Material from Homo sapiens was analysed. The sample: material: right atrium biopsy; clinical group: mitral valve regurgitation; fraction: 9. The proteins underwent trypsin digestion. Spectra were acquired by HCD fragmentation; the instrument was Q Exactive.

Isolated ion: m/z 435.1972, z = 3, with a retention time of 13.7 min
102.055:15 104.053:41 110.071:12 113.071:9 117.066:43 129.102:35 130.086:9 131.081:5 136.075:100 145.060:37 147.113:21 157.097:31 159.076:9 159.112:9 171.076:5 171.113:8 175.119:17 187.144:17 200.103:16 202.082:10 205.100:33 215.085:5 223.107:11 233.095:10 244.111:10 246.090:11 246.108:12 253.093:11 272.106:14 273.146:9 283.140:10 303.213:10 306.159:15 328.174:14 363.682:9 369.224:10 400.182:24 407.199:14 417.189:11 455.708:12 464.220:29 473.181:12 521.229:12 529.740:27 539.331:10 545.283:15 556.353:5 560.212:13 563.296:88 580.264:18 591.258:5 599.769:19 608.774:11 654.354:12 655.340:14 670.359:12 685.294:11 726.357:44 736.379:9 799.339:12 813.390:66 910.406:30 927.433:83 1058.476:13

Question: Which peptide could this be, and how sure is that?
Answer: SGTMNSYEMRK (confidence 99%)

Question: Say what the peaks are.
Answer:
147.113 y1
303.213 y2
563.296 y4
726.357 y5
363.682 y5(2+)
813.390 y6
407.199 y6(2+)
927.433 y7
464.220 y7(2+)
1058.476 y8
529.740 y8(2+)
580.264 y9(2+)
608.774 y10(2+)
145.060 b2
246.108 b3
129.102 y1-H2O
130.086 y1-NH3
545.283 y4-H2O
273.146 y4-H2O(2+)
910.406 y7-NH3
455.708 y7-NH3(2+)
521.229 y8-NH3(2+)
599.769 y10-H2O(2+)
473.181 b5-H2O
560.212 b6-H2O
117.066 a2
131.081 GT-CO internal
159.076 GT internal
202.082 NS internal
205.100 TM-CO internal
215.085 TM-H2O internal
233.095 TM internal
246.090 MN internal
417.189 EMR internal
102.055 imm(E)
104.053 imm(M)
136.075 imm(Y)